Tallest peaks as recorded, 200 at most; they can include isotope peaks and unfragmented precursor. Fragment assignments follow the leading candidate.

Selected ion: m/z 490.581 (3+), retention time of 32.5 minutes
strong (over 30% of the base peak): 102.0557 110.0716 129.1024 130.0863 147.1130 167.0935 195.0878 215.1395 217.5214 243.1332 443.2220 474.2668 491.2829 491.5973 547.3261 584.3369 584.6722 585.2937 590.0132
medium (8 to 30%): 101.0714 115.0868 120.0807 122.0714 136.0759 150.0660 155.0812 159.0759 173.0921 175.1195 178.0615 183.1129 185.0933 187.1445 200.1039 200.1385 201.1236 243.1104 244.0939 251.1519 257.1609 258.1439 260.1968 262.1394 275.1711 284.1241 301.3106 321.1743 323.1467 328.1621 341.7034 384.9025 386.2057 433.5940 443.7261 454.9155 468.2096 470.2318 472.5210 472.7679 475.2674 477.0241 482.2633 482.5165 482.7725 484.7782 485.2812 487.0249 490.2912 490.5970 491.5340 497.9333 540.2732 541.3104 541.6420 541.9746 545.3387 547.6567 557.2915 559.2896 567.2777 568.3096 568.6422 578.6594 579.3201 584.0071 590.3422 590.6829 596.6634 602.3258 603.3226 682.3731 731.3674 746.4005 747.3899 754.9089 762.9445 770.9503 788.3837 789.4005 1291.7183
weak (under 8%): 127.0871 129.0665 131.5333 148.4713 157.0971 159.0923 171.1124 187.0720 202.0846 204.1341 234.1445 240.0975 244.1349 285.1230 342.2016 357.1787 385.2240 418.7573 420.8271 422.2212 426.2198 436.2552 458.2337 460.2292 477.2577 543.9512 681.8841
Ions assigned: 101.0714 = imm. Q; 102.0557 = imm. E; 129.1024 = y1-H2O; 130.0863 = y1-NH3; 147.1130 = y1; 215.1395 = a2; 243.1332 = b2; 244.0939 = int EGG; 244.1349 = b2 M+1; 257.1609 = y2-H2O; 258.1439 = y2-NH3; 275.1711 = y2; 284.1241 = int PGE; 328.1621 = int QAQ; 357.1787 = y6-H2O++; 386.2057 = y3-NH3; 443.2220 = y8++; 443.7261 = y8++ M+1; 474.2668 = y4; 475.2674 = y4 M+1; 557.2915 = a6; 567.2777 = b6-H2O; 585.2937 = b6; 602.3258 = y5; 731.3674 = y6; 788.3837 = y7
Best candidate: LEVEGGPGEQAQQK - very high
Modifications: none
Share of listed intensity explained: 29%
Bond coverage: 8 of 13
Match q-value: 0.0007
Organism: Mus musculus
Order not fixed by the main ion series: L1-E2, V3-G6, A11-Q12

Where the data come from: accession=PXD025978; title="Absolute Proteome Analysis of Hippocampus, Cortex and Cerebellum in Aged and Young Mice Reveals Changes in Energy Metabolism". Biological source: Mus musculus. The protease used was trypsin. Setup: Q Exactive HF, HCD.